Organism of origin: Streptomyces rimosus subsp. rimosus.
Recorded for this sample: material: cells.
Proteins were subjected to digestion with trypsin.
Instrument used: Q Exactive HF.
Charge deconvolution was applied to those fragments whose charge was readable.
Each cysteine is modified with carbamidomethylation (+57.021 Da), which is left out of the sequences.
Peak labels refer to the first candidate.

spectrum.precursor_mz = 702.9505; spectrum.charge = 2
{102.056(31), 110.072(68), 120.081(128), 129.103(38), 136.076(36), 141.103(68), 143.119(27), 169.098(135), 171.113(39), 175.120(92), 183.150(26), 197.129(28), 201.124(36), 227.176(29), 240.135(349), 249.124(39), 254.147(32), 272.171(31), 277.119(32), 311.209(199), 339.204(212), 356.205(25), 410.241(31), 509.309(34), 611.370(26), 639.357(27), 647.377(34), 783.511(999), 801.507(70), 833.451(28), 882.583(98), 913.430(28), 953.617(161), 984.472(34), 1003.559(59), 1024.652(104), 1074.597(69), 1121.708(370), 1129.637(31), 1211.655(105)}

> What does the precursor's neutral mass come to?
In daltons, 1403.886, from (m/z − 1.00728) × 2.

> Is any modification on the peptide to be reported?
No, there is none to report.

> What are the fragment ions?
- 175.120: y1 +R
- 783.511: y7
- 882.583: y8 +V
- 953.617: y9 +A
- 1024.652: y10 +A
- 1121.708: y11 +P
- 171.113: b2 +LG
- 143.119: a2
- 141.103: internal PA-CO
- 169.098: internal PA
- 197.129: internal VP
- 201.124: internal VT
- 240.135: internal PAA
- 339.204: internal GIPA

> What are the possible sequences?
LGIPAAVPVLVVTR
Confidence in the match: 99%
Not ruled out: n/a

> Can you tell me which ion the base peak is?
The annotation at m/z 783.511 is y7, which stands for the last 7 residues (PVLVVTR), charge 1+.

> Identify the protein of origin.
HTH-type transcriptional regulator YegW (yegW, A0ABY3Z6J0), residues 203 to 216.